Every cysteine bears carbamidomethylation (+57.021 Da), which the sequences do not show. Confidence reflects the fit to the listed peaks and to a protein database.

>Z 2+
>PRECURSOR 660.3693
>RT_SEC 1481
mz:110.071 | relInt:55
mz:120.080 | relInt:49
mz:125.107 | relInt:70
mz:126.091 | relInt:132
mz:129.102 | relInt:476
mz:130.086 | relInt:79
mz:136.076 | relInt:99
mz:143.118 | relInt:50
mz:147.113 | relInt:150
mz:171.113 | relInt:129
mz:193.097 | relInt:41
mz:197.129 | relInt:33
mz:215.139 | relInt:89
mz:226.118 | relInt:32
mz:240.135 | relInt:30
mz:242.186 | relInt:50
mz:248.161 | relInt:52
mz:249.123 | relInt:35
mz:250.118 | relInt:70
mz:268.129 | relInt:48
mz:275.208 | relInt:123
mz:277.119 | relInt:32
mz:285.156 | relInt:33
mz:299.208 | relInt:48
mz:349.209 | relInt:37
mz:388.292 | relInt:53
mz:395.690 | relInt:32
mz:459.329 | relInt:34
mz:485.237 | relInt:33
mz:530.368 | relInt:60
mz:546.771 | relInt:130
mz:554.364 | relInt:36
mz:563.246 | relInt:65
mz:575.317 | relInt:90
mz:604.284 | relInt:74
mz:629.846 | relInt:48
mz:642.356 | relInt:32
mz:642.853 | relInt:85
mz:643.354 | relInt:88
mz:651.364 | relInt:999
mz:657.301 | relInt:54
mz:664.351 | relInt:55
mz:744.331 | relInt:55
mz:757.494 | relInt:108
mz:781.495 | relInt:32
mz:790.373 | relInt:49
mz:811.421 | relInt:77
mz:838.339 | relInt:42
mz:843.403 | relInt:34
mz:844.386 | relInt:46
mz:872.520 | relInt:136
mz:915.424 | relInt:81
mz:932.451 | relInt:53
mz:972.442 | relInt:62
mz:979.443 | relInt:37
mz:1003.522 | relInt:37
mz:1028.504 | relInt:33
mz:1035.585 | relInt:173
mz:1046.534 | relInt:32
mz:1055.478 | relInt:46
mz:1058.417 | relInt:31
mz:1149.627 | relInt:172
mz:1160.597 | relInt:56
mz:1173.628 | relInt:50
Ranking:
  (+42.01)-KNYDGAVAALKK [strong, 90%]
Formula: C59H98N16O18; Error: -0.3 ppm; Matched intensity: 64%; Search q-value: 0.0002
Fragment matches:
y1-H2O: 129.102
y1-NH3: 130.086
Y immonium: 136.076
a1: 143.118
y1: 147.113
b1: 171.113
int LK: 242.186
b2-NH3: 268.129
y2: 275.208
b2: 285.156
y3: 388.292
b7(2+): 395.690
y4: 459.329
y5: 530.368
b4: 563.246
y11(2+): 575.317
prec-H2O(2+): 651.364
y8: 757.494
b7: 790.373
b8-H2O: 843.403
b8-NH3: 844.386
y9: 872.520
b9-NH3: 915.424
b9: 932.451
b10-NH3: 1028.504
y10: 1035.585
y11: 1149.627
b11: 1173.628

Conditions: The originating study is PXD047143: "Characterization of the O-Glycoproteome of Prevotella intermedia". This sample is of Prevotella intermedia ATCC 25611 = DSM 20706 origin. Experimental condition: strain: ATCC 25611. Digestion was done with trypsin. Recorded on Orbitrap Fusion Lumos.